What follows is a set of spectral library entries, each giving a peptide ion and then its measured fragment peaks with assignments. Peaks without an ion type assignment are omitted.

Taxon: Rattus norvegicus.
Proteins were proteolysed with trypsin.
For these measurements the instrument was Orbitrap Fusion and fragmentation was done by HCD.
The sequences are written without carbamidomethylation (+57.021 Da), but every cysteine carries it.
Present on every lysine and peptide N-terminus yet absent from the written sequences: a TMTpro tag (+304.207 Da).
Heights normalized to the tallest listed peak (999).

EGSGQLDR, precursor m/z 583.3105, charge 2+
<peaks>
* 158.092 <216> = y(1)-NH3
* 175.119 <999> = y(1)
* 273.119 <97> = y(2)-NH3
* 305.214 <91> = intact tag
* 434.257 <87> = b(1)
* 574.305 <93> = parent-H2O++
* 578.311 <64> = b(3)
* 635.332 <62> = b(4)
* 732.364 <229> = y(7)
* 763.391 <158> = b(5)
* 991.504 <70> = b(7)
</peaks>
How sure: 0.99

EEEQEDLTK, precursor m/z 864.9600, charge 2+
<peaks>
* 305.215 <733> = intact tag
* 406.262 <124> = a(1)
* 434.257 <669> = b(1)
* 451.320 <884> = y(1)
* 535.305 <163> = a(2)
* 552.368 <646> = y(2)
* 563.300 <408> = b(2)
* 664.347 <102> = a(3)
* 665.452 <603> = y(3)
* 692.342 <437> = b(3)
* 780.479 <350> = y(4)
* 820.401 <328> = b(4)
* 855.957 <142> = parent-H2O++
* 856.450 <180> = parent-NH3++
* 909.521 <231> = y(5)
* 949.444 <341> = b(5)
* 1064.470 <999> = b(6)
* 1166.624 <124> = y(7)
* 1177.555 <353> = b(7)
* 1260.591 <100> = b(8)-H2O
* 1278.602 <201> = b(8)
</peaks>
How sure: 0.99

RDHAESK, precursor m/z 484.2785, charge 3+
<peaks>
* 226.164 <84> = y(1)++
* 260.674 <55> = y(2)-H2O++
* 269.680 <117> = y(2)++
* 288.675 <130> = b(2)++
* 305.215 <319> = intact tag
* 348.691 <265> = b(3)-NH3++
* 357.204 <382> = b(3)++
* 384.210 <241> = b(4)-NH3++
* 392.723 <851> = b(4)++
* 451.320 <999> = y(1)
* 520.341 <56> = y(2)-H2O
* 538.352 <893> = y(2)
* 576.343 <93> = b(2)
* 649.384 <161> = y(3)-H2O
</peaks>
How sure: 0.90

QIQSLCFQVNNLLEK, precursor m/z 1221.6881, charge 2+
<peaks>
* 120.081 <73> = F immonium
* 305.214 <418> = intact tag
* 342.177 <64> = internal QVN
* 405.278 <161> = a(1)
* 433.273 <999> = b(1)
* 436.164 <72> = internal CFQ
* 451.320 <799> = y(1)
* 518.362 <109> = a(2)
* 546.357 <439> = b(2)
* 562.352 <120> = y(2)-H2O
* 580.363 <372> = y(2)
* 646.421 <111> = a(3)
* 674.415 <372> = b(3)
* 693.446 <343> = y(3)
* 733.451 <75> = a(4)
* 743.437 <79> = b(4)-H2O
* 761.447 <308> = b(4)
* 806.530 <159> = y(4)
* 846.541 <150> = a(5)
* 856.519 <98> = b(5)-H2O
* 874.531 <254> = b(5)
* 920.575 <141> = y(5)
* 1006.568 <74> = a(6)
* 1034.560 <270> = b(6)
* 1034.616 <156> = y(6)
* 1133.685 <156> = y(7)
* 1181.630 <131> = b(7)
* 1309.689 <144> = b(8)
</peaks>
How sure: 0.99

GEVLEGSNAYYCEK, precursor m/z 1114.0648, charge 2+
<peaks>
* 305.215 <455> = intact tag
* 362.236 <223> = b(1)
* 451.320 <866> = y(1)
* 463.283 <218> = a(2)
* 491.278 <999> = b(2)
* 562.352 <458> = a(3)
* 580.362 <239> = y(2)
* 590.347 <902> = b(3)
* 703.431 <455> = b(4)
* 723.363 <100> = y(3)-NH3
* 740.393 <614> = y(3)
* 832.473 <494> = b(5)
* 889.496 <136> = b(6)
* 903.456 <550> = y(4)
* 958.518 <95> = b(7)-H2O
* 976.528 <157> = b(7)
* 1066.518 <141> = y(5)
* 1090.568 <394> = b(8)
* 1161.605 <317> = b(9)
* 1324.673 <146> = b(10)
* 1395.650 <207> = y(9)
</peaks>
How sure: 0.99

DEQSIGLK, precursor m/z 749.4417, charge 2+
<peaks>
* 305.214 <441> = intact tag
* 392.247 <89> = a(1)
* 420.242 <544> = b(1)
* 451.320 <931> = y(1)
* 521.288 <150> = a(2)
* 549.284 <312> = b(2)
* 564.404 <232> = y(2)
* 621.425 <999> = y(3)
* 677.342 <477> = b(3)
* 734.510 <216> = y(4)
* 746.365 <139> = b(4)-H2O
* 764.375 <623> = b(4)
* 821.542 <256> = y(5)
* 849.464 <244> = a(5)
* 859.448 <148> = b(5)-H2O
* 877.459 <432> = b(5)
* 934.480 <308> = b(6)
* 949.602 <81> = y(6)
* 1019.573 <97> = a(7)
* 1047.565 <313> = b(7)
* 1078.645 <123> = y(7)
</peaks>
How sure: 0.99